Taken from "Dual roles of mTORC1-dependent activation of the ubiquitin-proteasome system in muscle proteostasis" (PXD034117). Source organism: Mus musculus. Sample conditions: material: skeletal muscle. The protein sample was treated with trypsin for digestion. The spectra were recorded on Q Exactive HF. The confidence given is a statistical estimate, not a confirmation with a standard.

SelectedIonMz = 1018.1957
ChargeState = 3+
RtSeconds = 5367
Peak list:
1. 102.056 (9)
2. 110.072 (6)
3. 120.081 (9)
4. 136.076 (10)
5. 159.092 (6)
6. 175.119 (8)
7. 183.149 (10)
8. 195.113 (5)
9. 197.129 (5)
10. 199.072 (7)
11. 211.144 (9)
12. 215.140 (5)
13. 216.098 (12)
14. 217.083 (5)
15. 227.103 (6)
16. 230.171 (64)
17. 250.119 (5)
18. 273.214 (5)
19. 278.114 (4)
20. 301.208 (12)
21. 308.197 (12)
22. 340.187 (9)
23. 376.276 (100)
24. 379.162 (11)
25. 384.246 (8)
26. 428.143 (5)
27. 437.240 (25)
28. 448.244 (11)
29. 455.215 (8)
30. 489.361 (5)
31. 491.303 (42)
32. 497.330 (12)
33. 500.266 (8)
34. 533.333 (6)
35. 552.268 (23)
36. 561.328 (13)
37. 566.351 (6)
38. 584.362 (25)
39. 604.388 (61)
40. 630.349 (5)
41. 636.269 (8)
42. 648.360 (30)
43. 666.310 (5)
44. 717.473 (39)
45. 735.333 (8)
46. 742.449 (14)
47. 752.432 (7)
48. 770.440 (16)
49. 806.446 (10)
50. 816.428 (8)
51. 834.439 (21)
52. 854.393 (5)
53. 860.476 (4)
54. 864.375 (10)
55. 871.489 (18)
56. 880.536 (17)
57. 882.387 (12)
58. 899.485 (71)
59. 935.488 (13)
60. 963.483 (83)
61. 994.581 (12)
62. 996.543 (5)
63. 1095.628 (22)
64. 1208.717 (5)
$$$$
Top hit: [+229.1629]-AM[+15.9949]LSWEPPLEDGGSEITNYIIDK[+229.1629] (secure, 99%)
Mods: a TMT 6/10/11-plex tag on the N-terminus, oxidation on M2 and a TMT 6/10/11-plex tag on K23; Elemental formula: C131[13C]8H216N28[15N]2O44S; Calculated mass: 3051.5516 Da; Precursor mass error: +4.5 ppm; Bonds covered: 14 of 22; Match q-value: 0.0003; Neutral mass: 3051.565 Da
Marked peaks:
376.276: y1
491.303: y2
604.388: y3
717.473: y4
880.536: y5
994.581: y6
1095.628: y7
1208.717: y8
301.208: b1
448.244: b2
561.328: b3
648.360: b4
834.439: b5
963.483: b6
384.246: b2-CH4SO
497.330: b3-CH4SO
584.362: b4-CH4SO
630.349: b4-H2O
770.440: b5-CH4SO
816.428: b5-H2O
899.485: b6-CH4SO
996.543: b7-CH4SO
273.214: a1
533.333: a3
806.446: a5
935.488: a6
183.149: internal-PL-CO
195.113: internal-PP
197.129: internal-IT-H2O
199.072: internal-SE-H2O
211.144: internal-PL
215.140: internal-IT
216.098: internal-TN
217.083: internal-SE
227.103: internal-EP
250.119: internal-NY-CO
278.114: internal-NY
308.197: internal-PPL
340.187: internal-PLE
379.162: internal-TNY
437.240: internal-EPPL
455.215: internal-PLED
552.268: internal-PPLED
102.056: imm(E)
136.076: imm(Y)
159.092: imm(W)
230.171: intact tag